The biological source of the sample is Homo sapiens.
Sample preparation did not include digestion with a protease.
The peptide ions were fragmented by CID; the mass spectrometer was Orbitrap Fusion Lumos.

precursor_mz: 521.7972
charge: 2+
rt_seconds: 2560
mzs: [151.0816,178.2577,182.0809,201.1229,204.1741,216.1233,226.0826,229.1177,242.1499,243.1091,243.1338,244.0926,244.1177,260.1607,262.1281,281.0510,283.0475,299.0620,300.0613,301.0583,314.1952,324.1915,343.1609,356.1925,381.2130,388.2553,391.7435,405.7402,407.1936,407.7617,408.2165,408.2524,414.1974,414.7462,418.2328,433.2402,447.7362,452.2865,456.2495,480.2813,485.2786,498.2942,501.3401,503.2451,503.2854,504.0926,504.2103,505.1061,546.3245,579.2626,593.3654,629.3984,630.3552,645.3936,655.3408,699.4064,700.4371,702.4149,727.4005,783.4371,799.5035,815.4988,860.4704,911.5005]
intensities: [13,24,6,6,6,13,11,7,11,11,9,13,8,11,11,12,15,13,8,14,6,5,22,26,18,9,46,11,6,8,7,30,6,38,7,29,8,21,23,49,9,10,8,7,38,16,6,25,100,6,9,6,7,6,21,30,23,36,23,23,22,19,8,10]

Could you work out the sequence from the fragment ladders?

For precursor m/z 521.7972 and charge 2+: neutral mass 1041.580 Da.

Here is the y series, read from the C-terminus and starting from water plus a proton (19.018):
y2 260.1607: +241.1429 = possibly L/I + Q (order not shown)
y3 388.2553: +128.0946 = K
y4 501.3401: +113.0848 = L/I
y5 629.3984: +128.0583 = Q
y6 700.4371: +71.0387 = A
y7 799.5035: +99.0664 = V
Gap from the last y ion to MH+: 243.08 = possibly D + Q, or E + N, or G + W (order not shown)

b series read N-terminus first; origin at a proton (1.007):
b2 244.0926: +243.0853 = possibly D + Q, or E + N, or G + W (order not shown)
b3 343.1609: +99.0683 = V
b4 414.1974: +71.0365 = A
b6 655.3408: +241.1434 = possibly L/I + Q (order not shown)
b7 783.4371: +128.0963 = K
b8 911.5005: +128.0634 = Q
Going from the last b ion to the whole peptide (MH+ minus water): 113.08 = L/I

Reading, N- to C-terminus: [243.0853 Da]VAQLKQL (unresolved stretches are given as masses). L is written for L/I.

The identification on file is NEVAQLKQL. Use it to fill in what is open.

243.0853 Da is NE, whose residues add up to 243.086.
The peptide's calculated mass is 1041.582 Da.

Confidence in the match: high
Ions assigned: y2 +QL (260.16) | y3 +K (388.26) | y4 +L (501.34) | y5 +Q (629.40) | y6 +A (700.44) | y7 +V (799.50) | b2 +NE (244.09) | b3 +V (343.16) | b4 +A (414.20) | b6 +QL (655.34) | b7 +K (783.44) | b8 +Q (911.50) | b8++ (456.25) | y2-H2O (242.15) | y2-NH3 (243.13) | y7-NH3++ (391.74) | b2-H2O (226.08) | b8-NH3++ (447.74)
Probably co-isolated: EVIGVLAQSK, charge 2, m/z 522.31; its peaks: b2 (229.12) | y4 (433.24) | b5 (498.29) | y5 (546.32) | y6 (645.39) | y7 (702.41) | y8 (815.50)